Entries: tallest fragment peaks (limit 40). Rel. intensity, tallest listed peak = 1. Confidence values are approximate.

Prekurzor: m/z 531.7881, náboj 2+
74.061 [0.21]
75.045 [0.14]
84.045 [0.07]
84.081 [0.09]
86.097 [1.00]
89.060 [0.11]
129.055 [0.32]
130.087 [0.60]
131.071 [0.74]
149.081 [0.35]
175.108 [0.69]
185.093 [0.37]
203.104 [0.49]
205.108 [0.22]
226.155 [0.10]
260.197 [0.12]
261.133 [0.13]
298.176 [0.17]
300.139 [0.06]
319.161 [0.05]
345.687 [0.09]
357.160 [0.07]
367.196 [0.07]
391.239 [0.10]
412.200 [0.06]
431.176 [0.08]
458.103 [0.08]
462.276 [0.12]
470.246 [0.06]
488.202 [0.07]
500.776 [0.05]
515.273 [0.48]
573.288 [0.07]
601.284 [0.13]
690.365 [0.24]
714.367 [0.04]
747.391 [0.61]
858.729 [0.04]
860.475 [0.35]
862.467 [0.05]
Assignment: TTLGPMAMLK
Certainty: confident
Mods: none | Chemical formula: C46H83N11O13S2 | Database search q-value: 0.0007 | Organism: Plasmodium falciparum | Precursor neutral mass: 1061.562 Da
Annotation:
- a1, 74.061
- immonium K-NH3, 84.081
- immonium L/I, 86.097
- y1-NH3, 130.087
- a2, 175.108
- b2-H2O, 185.093
- b2, 203.104
- y2, 260.197
- b3-H2O, 298.176
- internal PMA, 300.139
- y6++, 345.687
- internal GPMA, 357.160
- y3, 391.239
- internal PMAM, 431.176
- y4, 462.276
- y6, 690.365
- y7, 747.391
- y8, 860.475

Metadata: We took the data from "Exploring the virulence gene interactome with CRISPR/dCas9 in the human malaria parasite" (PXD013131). organism=Plasmodium falciparum 3D7. Sample conditions: strain: 3D7. Digestion enzyme: trypsin. Precursors were fragmented using HCD; instrument: Q Exactive HF-X.